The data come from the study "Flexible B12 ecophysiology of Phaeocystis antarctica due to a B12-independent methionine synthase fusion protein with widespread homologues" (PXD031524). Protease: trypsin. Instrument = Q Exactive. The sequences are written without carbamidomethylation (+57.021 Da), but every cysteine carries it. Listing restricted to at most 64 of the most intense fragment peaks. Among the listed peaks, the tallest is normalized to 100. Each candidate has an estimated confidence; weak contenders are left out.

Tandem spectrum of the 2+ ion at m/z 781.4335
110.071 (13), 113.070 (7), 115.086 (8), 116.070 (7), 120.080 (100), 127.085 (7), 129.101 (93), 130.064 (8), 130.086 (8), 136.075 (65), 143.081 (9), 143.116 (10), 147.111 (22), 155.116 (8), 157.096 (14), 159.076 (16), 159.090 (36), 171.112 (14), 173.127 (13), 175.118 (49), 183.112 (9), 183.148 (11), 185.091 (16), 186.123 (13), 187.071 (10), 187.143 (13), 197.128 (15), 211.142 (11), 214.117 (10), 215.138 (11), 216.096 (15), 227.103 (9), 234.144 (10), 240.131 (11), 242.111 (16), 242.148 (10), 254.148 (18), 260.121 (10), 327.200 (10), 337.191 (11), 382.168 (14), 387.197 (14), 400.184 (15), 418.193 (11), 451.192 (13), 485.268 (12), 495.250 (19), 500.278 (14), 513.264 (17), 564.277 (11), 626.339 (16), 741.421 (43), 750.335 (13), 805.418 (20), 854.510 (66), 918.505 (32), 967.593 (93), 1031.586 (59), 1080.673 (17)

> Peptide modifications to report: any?
Yes (oxidation on M13).

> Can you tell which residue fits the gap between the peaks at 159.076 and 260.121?
Gap 101.045: threonine (T), residue mass 101.048.

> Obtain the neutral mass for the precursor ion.
Neutral mass: 1560.852 Da; formula: (m/z − 1.00728) × 2.

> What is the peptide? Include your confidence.
GTTGTILLQLLEM[Oxidation]R
Estimated probability: 99%

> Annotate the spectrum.
159.076 is b2, 175.118 is y1, 242.111 is b3-H2O, 260.121 is b3, 387.197 is y3-CH4SO, 400.184 is b5-H2O, 418.193 is b5, 451.192 is y3, 500.278 is y4-CH4SO, 513.264 is b6-H2O, 564.277 is y4, 626.339 is b7-H2O, 741.421 is y6-CH4SO, 805.418 is y6, 918.505 is y7, 967.593 is y8-CH4SO, 1031.586 is y8, 1080.673 is y9-CH4SO

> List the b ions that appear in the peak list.
b2, b3 and b5.